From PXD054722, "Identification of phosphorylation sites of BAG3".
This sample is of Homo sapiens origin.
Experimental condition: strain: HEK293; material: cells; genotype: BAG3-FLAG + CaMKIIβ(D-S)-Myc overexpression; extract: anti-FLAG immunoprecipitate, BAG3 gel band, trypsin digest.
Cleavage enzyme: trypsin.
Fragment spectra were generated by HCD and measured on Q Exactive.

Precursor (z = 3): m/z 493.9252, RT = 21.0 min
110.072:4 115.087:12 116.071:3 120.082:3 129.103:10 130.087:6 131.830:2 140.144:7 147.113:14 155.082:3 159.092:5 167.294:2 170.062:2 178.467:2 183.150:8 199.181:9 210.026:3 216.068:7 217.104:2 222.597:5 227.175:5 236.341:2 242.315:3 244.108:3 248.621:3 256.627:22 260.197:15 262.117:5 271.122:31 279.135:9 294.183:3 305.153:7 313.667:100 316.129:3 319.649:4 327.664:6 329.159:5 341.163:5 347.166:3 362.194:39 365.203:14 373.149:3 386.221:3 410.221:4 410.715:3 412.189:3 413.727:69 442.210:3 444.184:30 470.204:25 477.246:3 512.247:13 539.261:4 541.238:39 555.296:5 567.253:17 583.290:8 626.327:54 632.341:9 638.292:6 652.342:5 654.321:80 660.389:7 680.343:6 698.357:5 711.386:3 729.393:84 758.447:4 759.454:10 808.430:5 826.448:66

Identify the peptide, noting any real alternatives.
{"GDRDPLPPGWEIK": "99%"}

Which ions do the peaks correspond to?
y6	729.393
b6	654.321
y7^2+	413.727
y7	826.448
a6	626.327
b5	541.238
b5^2+	271.122
b4	444.184
int PGWE	470.204
int PPGWE	567.253
y2	260.197
y1	147.113
y6^2+	365.203
y1-18	129.103
y5	632.341
int PGWEI	583.290
b6^2+	327.664
int PPGWEI	680.343
y1-17	130.087
b4^2+	222.597
y7-18	808.430
b3	329.159
W immonium	159.092
b5-18^2+	262.117
int PGW	341.163
int GWE	373.149
y6-18	711.386
int GW	244.108
int WE	316.129
int PG	155.082

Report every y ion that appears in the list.
y1, y2, y5, y6 and y7.

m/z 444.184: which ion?
You are looking at b4 at m/z 444.184, which corresponds to the first 4 residues (GDRD), charge 1+.